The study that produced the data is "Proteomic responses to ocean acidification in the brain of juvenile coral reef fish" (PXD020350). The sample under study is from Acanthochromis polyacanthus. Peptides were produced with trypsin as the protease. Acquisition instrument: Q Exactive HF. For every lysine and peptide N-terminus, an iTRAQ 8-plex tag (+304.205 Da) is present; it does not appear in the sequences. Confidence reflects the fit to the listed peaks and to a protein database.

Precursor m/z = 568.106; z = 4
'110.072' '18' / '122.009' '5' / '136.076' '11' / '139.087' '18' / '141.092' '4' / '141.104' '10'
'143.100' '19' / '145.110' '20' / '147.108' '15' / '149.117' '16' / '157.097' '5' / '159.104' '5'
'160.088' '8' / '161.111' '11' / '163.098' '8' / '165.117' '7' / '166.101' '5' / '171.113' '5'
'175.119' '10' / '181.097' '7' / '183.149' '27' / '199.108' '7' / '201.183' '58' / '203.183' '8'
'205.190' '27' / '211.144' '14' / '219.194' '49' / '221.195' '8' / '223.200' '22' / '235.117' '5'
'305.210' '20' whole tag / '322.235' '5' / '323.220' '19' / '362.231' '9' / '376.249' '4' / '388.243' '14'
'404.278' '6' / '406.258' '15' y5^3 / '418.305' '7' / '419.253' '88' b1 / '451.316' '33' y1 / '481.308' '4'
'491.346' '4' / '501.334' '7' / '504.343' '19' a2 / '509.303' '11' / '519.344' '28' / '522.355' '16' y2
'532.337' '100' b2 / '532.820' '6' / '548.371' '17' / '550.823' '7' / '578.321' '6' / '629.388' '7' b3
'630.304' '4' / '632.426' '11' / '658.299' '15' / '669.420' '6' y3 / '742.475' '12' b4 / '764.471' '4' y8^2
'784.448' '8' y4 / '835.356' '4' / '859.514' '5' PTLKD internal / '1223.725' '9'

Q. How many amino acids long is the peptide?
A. It contains 12 residues.

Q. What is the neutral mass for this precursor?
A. First m/z − 1.00728, then × 4: 2268.395 Da.

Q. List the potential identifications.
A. NIPIPTLKDFAK, 0.99

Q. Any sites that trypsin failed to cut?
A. Total missed: 1 (after K8).

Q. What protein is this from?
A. Tropomodulin 2 (A0A3Q1F9C6), residues 205 to 216 (other genes whose proteins hold it: 1).